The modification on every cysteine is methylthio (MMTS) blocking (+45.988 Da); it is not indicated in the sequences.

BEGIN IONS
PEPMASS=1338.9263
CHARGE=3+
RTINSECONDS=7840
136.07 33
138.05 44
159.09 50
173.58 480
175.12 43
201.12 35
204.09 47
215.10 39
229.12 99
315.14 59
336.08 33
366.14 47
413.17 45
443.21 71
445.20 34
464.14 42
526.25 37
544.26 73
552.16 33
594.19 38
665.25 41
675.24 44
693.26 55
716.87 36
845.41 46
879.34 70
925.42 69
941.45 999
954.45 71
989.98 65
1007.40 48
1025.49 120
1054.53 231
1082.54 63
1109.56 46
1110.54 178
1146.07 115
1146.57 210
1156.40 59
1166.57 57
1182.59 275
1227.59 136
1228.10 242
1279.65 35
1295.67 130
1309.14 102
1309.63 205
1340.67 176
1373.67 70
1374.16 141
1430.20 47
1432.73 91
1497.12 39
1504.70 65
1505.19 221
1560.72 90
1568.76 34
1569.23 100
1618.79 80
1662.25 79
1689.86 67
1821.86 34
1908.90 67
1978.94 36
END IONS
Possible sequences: {"LDVDTCWQCLEYYAGLAASMAGEHIQLPGGSFGYTR": "99%"}
Elemental formula: C176H260N44O54S5 | Calculated mass: 4013.7555 Da | Precursor error: +0.4 ppm | Explained intensity: 69% | Bond coverage: 23 of 35 | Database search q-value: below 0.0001 | From protein: 4-trimethylaminobutyraldehyde dehydrogenase (Aldh9a1, Q9JLJ2) | Location: 108-143 | Precursor neutral mass: 4013.757 Da | Stretches of unproven order: L1-D2, V3-D4, G15-L16, S19-M20, G22-E23, P28-T35
Assignments: y1+ +R at 175.12, y9+ at 941.45, y10+ +L at 1054.53, y11+ +Q at 1182.59, y12+ +I at 1295.67, y13+ +H at 1432.73, y13++ at 716.87, y15+ +GE at 1618.79, y16+ +A at 1689.86, y16++ at 845.41, y18++ +SM at 954.45, y19+ +A at 1978.94, y19++ at 989.98, y20++ +A at 1025.49, y22++ +GL at 1110.54, y23++ +A at 1146.07, y24++ +Y at 1227.59, y25++ +Y at 1309.14, y26++ +E at 1373.67, y27++ +L at 1430.20, y28++ +C at 1504.70, b2+ +LD at 229.12, b4+ +VD at 443.21, b5+ +T at 544.26, b6+ +C at 693.26, b7+ +W at 879.34, b8+ +Q at 1007.40, b9+ +C at 1156.40, b5-H2O+ at 526.25, b6-H2O+ at 675.24, a2+ at 201.12, internal-DV at 215.10, internal-WQ at 315.14, internal-CWQ at 464.14, internal-DTCW at 552.16, immonium Y at 136.07, immonium W at 159.09, y23++ 13C at 1146.57, y24++ 13C at 1228.10, y25++ 13C at 1309.63

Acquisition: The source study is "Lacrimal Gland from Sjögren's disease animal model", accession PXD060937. In terms of species, the sample is from Mus musculus. Sample details: material: lacrimal gland; strain: BALB/c; health: healthy control; time: 38 weeks of age; extract: urea lysate, S-Trap tryptic digest. Proteolysis was carried out with trypsin. The measurements used Orbitrap Fusion ETD as the mass spectrometer and HCD for fragmentation.